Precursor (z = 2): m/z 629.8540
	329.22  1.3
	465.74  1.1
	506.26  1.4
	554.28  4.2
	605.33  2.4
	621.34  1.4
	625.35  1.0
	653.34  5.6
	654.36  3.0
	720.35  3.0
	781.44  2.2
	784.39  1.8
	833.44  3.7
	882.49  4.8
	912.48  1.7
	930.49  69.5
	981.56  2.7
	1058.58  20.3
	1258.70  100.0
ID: SLKPLDVEVMK, 99%
Error: -5.4 ppm | Bonds covered: 8 of 10 | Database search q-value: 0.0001 | Protein match: Septin-type G domain-containing protein (PDIGIT_LOCUS218, A0A9W4TZ78) | Location: 186-196 | Species: Periconia digitata | Precursor neutral mass: 1257.693 Da | Residues the ladder does not order: S1-L2, M10-K11
Marked peaks: 506.26 -> y4 | 605.33 -> y5 | 720.35 -> y6 | 833.44 -> y7 | 930.49 -> y8 | 465.74 -> y8^2+ | 1058.58 -> y9 | 329.22 -> b3 | 882.49 -> b8 | 981.56 -> b9 | 912.48 -> y8-H2O | 621.34 -> prec-NH3^2+ | 1258.70 -> prec | 554.28 -> internal-PLDVE | 653.34 -> internal-PLDVEV

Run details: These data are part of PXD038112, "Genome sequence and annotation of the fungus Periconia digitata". Species: Periconia digitata. Sample details: strain: Y3 (CNCM I-4278); material: mycelium. The proteins were cleaved with trypsin. MS/MS acquired on timsTOF Pro.